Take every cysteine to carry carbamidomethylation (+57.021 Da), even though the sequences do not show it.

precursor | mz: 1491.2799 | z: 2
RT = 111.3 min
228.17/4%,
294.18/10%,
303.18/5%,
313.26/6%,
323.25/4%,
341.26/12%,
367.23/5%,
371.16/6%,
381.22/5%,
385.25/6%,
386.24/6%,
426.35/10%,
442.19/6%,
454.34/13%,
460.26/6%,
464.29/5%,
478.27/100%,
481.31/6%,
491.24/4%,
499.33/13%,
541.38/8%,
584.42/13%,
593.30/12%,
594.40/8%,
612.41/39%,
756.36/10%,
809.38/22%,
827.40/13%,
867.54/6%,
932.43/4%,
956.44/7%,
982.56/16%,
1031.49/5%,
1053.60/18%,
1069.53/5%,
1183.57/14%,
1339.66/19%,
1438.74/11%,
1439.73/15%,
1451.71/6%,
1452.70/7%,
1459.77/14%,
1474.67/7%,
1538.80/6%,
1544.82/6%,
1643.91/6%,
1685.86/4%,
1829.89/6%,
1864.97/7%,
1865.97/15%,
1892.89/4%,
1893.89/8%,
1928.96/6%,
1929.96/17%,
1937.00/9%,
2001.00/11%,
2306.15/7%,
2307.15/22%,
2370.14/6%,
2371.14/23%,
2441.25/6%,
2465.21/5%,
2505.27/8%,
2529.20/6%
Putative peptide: KVIISAPSADAPM[+15.9949]FVVGVNLEAYDPSFK - 99%
Modifications: oxidation on M13
Formula: C137H213N31O41S
Monoisotopic mass: 2980.5256 Da
Precursor mass error: +6.6 ppm
Cleavages seen: 19 of 27
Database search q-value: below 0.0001
Precursor neutral mass: 2980.545 Da
Matched peaks: 478.27 (y4), 612.41 (b6), 1339.66 (y12), 1053.60 (b11), 982.56 (b10), 1865.97 (y17-CH4SO M+1), 1439.73 (y13 M+1), 1183.57 (y10), 454.34 (b4), 827.40 (y7), 584.42 (a6), 341.26 (b3), 593.30 (y5), 1438.74 (y13), 294.18 (y2), 426.35 (a4), 756.36 (y6), 594.40 (b6-H2O), 541.38 (b5), 956.44 (y8), 1864.97 (y17-CH4SO), 2306.15 (y22-CH4SO), 313.26 (a3), 1928.96 (y17), 371.16 (int(PSAD)), 442.19 (int(PSADA)), 460.26 (y4-H2O), 2370.14 (y22), 385.25 (int(IISA)), 867.54 (b9), 381.22 (y3), 1069.53 (y9), 323.25 (b3-H2O), 228.17 (b2), 491.24 (int(PM[+15.9949]FV))

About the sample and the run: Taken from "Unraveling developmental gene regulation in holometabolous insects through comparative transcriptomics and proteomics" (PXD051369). Sample source (organism): Bombyx mori. Sample conditions: material: whole animal; time: egg, freshly laid (white); stage: egg. Proteolytic enzyme: trypsin. The mass spectrometer used was Orbitrap Exploris 480, with HCD as the fragmentation method.